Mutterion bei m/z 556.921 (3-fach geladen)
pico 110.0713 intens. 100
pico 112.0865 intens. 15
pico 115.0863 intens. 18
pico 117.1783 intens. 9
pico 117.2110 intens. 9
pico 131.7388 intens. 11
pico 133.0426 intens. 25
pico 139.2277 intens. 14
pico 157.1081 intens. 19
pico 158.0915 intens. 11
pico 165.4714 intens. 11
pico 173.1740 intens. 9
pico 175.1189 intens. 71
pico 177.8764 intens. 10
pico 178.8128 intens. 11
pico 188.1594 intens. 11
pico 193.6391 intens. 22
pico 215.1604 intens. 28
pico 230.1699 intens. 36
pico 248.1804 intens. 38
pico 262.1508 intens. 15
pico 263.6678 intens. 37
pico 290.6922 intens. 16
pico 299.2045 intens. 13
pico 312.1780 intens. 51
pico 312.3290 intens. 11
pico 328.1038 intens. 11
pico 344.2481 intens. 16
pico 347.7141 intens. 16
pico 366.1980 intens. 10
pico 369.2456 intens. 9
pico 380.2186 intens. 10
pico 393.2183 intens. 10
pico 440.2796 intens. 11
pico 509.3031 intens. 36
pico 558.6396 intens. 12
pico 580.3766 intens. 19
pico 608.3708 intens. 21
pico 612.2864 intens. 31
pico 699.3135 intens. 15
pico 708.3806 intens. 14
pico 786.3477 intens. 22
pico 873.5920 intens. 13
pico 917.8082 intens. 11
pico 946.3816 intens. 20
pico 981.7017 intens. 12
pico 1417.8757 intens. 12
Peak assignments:
* 110.0713 = immonium H
* 112.0865 = immonium R-17
* 133.0426 = immonium C(cam)
* 157.1081 = y1-18
* 158.0915 = y1-17
* 175.1189 = y1
* 193.6391 = b1^2+
* 230.1699 = intact tag
* 263.6678 = b3-98^2+
* 312.1780 = y2
* 393.2183 = b5-98^2+
* 440.2796 = b2-17
* 612.2864 = y6
* 699.3135 = y7
* 786.3477 = y8
* 946.3816 = y9
Top candidate: [TMT6plex]-RAS[Phospho]VC[Carbamidomethyl]SSGGGEHR
Posterior probability: 99%
Mods: a TMT 6/10/11-plex tag on the N-terminus, phosphorylation on S3 and carbamidomethylation on C5 | Formula: C59[13C]4H107N23[15N]O25PS | Calculated mass: 1667.7402 Da | Matched intensity: 52% | Bonds covered: 7 of 12 | Source protein: FH1/FH2 domain-containing protein 3 (FHOD3, Q2V2M9) | Protein positions: 343-355 | Protein's organism: Homo sapiens | Neutral mass: 1667.741 Da

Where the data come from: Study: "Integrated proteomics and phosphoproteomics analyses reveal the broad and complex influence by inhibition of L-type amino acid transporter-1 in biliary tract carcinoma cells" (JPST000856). Derived from Homo sapiens. Experimental condition: strain: KKU-100; material: biliary tract cancer cells; extract: IMAC phosphopeptide enrichment. Protein digestion was performed with trypsin. Which instrument? Q Exactive.